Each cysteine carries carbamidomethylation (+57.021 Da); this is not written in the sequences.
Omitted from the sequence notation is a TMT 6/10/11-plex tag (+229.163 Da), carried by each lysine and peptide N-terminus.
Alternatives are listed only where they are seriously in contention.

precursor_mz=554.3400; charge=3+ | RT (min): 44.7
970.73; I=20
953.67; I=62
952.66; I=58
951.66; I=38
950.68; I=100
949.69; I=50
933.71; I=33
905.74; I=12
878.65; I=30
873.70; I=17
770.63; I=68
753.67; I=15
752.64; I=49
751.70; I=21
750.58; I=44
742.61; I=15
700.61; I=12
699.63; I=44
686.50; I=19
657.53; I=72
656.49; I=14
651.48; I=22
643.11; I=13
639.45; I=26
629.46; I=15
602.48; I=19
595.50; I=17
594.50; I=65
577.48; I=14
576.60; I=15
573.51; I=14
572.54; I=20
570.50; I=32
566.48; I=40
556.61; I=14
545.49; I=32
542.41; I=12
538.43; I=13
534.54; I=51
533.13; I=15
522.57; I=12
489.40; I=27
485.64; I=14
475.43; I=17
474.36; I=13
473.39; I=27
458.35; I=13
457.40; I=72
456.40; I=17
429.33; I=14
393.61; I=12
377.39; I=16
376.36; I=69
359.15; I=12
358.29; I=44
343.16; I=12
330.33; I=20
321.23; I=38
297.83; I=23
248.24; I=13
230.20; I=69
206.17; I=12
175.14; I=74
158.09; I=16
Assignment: GLGHPPSSPLLK
Estimated confidence: 90%
Modifications: only the fixed ones | Formula: C71[13C]8H131N17[15N]2O19 | Theoretical neutral mass: 1660.0078 Da | Precursor error: -5.8 ppm | Share of listed intensity explained: 27% | Bonds covered: 8 of 11 | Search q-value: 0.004 | Species: Homo sapiens | Measured neutral mass: 1659.998 Da | Residues whose order the peaks leave open: G1-G3
Assigned peaks: [(297.83, "b4++"), (358.29, "y1-H2O+"), (359.15, "y1-H2O+ M+1"), (376.36, "y1+"), (377.39, "y1+ M+1"), (457.40, "b3+"), (458.35, "b3+ M+1"), (489.40, "y2+"), (534.54, "y8++"), (594.50, "b4+"), (595.50, "b4+ M+1"), (602.48, "y3+"), (699.63, "y4+"), (700.61, "y4+ M+1"), (873.70, "y6+"), (970.73, "y7+")]

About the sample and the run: The biological material was derived from Homo sapiens. Proteolytic enzyme: trypsin. Instrument: Orbitrap Fusion (fragmentation by HCD). Fragment masses are of low resolution, good to about 0.5 m/z.